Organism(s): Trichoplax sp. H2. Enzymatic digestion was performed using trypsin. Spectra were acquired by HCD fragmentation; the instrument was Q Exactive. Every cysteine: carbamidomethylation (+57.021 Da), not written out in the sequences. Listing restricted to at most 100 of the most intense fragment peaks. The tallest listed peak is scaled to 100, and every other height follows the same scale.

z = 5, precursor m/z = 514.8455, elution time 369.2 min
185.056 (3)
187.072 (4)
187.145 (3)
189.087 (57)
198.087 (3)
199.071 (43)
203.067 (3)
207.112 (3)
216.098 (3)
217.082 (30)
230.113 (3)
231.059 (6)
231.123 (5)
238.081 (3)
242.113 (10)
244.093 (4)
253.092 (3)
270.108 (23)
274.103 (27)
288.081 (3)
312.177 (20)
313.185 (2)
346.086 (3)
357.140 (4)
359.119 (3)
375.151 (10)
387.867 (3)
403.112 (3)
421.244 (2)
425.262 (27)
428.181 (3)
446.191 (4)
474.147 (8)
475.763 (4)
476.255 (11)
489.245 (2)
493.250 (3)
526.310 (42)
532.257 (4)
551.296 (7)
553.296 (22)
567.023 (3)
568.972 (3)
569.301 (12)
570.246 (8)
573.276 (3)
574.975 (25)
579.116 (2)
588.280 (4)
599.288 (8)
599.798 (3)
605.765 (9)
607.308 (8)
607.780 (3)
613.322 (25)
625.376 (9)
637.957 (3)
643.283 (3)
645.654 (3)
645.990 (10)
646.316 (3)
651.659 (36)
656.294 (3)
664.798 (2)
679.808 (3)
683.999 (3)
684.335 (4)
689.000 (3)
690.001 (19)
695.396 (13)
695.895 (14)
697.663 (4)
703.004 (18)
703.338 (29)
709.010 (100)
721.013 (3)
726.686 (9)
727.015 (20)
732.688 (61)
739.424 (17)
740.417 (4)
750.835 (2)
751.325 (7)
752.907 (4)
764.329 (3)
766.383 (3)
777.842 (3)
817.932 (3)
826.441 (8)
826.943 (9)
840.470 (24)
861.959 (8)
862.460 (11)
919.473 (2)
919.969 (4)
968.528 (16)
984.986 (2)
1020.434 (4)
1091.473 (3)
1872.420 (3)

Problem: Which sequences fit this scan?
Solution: SADTAGDDDAFDRKHQTNVTLHR, confident

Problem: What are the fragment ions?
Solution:
709.010  y18^3
732.688  y19^3
189.087  int DT-CO
199.071  int DT-H2O
526.310  y4
651.659  y16^3
217.082  int DT
274.103  b3
425.262  y3
574.975  y14^3
613.322  y15^3
840.470  y7
553.296  y9^2
312.177  y2
690.001  y17^3
739.424  y6
968.528  y8
695.895  y11^2+i
695.396  y11^2
476.255  y8-NH3^2
862.460  y14^2+i
375.151  b4
826.943  y13^2+i
625.376  y5
861.959  y14^2
826.441  y13^2
551.296  y13^3
231.059  int DD
357.140  b4-H2O
244.093  int AGD
919.969  y15^2+i
446.191  b5
475.763  y8-H2O^2
752.907  y12^2
187.072  int AD
403.112  int GDDD
359.119  int AGDD
288.081  int GDD
346.086  int DDD
203.067  int DD-CO
428.181  b5-H2O
216.098  int TN
817.932  y13-NH3^2
198.087  int TN-H2O
230.113  int QT
919.473  y15^2

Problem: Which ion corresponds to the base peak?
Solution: m/z: 709.010 | Ion: y18^3 | Description: the last 18 residues (GDDDAFDRKHQTNVTLHR), charge 3+

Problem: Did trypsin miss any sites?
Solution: 2, located after R13 and K14.

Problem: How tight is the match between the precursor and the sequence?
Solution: Referenced to the computed m/z of 514.8454, the error is +0.2 ppm.

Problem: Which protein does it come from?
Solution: HP domain-containing protein (TRIADDRAFT_54421, B3RRZ6, Trichoplax adhaerens), residues 254 to 276.